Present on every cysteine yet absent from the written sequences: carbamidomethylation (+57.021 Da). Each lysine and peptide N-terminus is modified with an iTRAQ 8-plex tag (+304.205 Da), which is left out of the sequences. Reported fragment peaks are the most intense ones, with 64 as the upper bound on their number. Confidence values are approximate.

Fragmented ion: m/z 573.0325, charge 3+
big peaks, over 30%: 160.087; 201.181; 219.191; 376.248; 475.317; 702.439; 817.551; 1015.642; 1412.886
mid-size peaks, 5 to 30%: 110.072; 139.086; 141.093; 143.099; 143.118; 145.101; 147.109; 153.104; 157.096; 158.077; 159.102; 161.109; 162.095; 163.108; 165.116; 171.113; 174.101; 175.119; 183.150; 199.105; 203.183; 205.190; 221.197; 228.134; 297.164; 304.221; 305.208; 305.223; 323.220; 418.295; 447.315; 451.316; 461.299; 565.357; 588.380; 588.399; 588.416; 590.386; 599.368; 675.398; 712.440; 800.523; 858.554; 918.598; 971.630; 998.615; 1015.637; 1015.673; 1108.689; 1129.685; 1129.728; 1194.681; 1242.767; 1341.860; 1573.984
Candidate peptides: {"AVLNPTPIKR": "99%"}
Theoretical neutral mass: 1716.0871 Da
Share of listed intensity explained: 45%
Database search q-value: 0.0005
Protein's organism: Mus musculus
Neutral mass: 1716.076 Da
Stretches of unproven order: P7-K9
Peak assignments: 175.119 (y1 +R), 817.551 (y4 +PIK), 918.598 (y5 +T), 1015.642 (y6 +P), 1129.685 (y7 +N), 565.357 (y7^2+), 1242.767 (y8 +L), 1341.860 (y9 +V), 376.248 (b1 +A), 475.317 (b2 +V), 588.399 (b3 +L), 702.439 (b4 +N), 590.386 (y2-NH3), 800.523 (y4-NH3), 998.615 (y6-NH3), 447.315 (a2), 171.113 (int. PT-CO), 199.105 (int. PT), 228.134 (int. LN)

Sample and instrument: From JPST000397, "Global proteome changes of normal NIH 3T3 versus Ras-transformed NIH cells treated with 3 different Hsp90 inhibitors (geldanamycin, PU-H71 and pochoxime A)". organism=Mus musculus. Sample conditions: material: cultured fibroblast cells; time: 24 h treatment; medium: DMEM with 10% fetal bovine serum; mixed in run: normal NIH-3T3 and Ras-transformed NIH-3T3 cells treated with vehicle (DMSO), geldanamycin, PU-H71 or pochoxime A. Digestion: trypsin. Acquisition was done on TripleTOF 5600.